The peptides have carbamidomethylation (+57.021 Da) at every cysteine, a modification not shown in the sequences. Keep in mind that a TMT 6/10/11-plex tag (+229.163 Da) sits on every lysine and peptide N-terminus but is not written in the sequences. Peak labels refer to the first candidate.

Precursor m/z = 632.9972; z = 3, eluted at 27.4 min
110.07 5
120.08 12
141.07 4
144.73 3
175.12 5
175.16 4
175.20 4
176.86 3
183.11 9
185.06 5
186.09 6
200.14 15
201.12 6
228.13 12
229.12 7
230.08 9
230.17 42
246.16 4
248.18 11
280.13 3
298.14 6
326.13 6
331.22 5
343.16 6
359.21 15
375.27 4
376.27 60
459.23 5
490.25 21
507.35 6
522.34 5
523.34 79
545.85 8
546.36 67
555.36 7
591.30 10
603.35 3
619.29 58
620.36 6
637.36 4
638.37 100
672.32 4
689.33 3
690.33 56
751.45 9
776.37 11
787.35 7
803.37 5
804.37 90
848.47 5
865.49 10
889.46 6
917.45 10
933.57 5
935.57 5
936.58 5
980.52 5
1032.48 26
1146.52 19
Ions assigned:
y1 376.27
y2 523.34
y3 638.37
y4 751.45
y5 865.49
y6 980.52
b1 359.21
b2 490.25
b3 619.29
b4 690.33
b5 804.37
b6 917.45
b7 1032.48
b8 1146.52
y3-H2O 620.36
y5-NH3 848.47
b4-H2O 672.32
b5-NH3 787.35
a1 331.22
a3 591.30
a6 889.46
internal AN 186.09
internal NL-CO 200.14
internal LD-CO 201.12
internal NL 228.13
internal LD 229.12
internal DN 230.08
internal NLD 343.16
imm(F) 120.08
tag ion 230.17
Plausible peptides:
- EMEANLDNIDFK, 99%
PTMs: only the fixed ones; Monoisotopic mass: 1895.9705 Da; Matched intensity: 77%; Backbone bonds with an ion: 11 of 11; From protein: Adenylosuccinate lyase (ADSL, P21265); Location: 65-76; Neutral mass: 1895.970 Da

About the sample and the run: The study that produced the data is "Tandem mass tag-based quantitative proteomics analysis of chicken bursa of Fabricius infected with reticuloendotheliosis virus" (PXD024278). The sample originates from Gallus gallus. Sample conditions: strain: specific-pathogen-free chicken; material: bursa of Fabricius; fraction: 5. The digestion used trypsin. The instrument was Q Exactive Plus, and the fragmentation method was HCD.